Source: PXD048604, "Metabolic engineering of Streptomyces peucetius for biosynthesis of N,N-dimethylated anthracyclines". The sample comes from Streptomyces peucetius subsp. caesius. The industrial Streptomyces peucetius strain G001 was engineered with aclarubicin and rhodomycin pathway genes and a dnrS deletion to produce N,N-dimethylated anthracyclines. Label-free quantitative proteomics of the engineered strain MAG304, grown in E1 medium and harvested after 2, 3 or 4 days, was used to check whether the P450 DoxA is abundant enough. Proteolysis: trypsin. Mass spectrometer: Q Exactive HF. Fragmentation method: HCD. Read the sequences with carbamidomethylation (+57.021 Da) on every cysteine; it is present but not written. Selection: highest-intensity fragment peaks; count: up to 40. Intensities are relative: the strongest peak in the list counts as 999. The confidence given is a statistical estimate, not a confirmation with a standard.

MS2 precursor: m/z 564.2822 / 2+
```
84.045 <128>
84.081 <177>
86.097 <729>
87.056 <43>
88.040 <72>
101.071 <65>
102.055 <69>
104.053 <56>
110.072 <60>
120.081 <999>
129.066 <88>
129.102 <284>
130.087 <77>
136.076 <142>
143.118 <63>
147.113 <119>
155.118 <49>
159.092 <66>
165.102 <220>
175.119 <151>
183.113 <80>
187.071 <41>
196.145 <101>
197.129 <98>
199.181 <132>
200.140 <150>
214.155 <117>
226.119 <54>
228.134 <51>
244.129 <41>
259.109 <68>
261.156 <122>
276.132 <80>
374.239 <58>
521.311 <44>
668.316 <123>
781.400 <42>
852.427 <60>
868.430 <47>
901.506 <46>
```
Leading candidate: FQEMAFLNK (confidence 0.99)
PTMs: none; Error: +1.5 ppm; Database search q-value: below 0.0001; Organism: Streptomyces peucetius; Residues whose order the peaks leave open: F1-Q2, E3-A5
Ions assigned: 84.05 E-H2O immonium | 84.08 K-NH3 immonium | 86.10 L/I immonium | 87.06 N immonium | 101.07 Q immonium | 102.06 E immonium | 104.05 M immonium | 120.08 F immonium | 129.10 y1-H2O | 130.09 y1-NH3 | 147.11 y1 | 200.14 internal LN-CO | 228.13 internal LN | 244.13 y2-NH3 | 259.11 b2-NH3 | 261.16 y2 | 276.13 b2 | 374.24 y3 | 521.31 y4 | 852.43 y7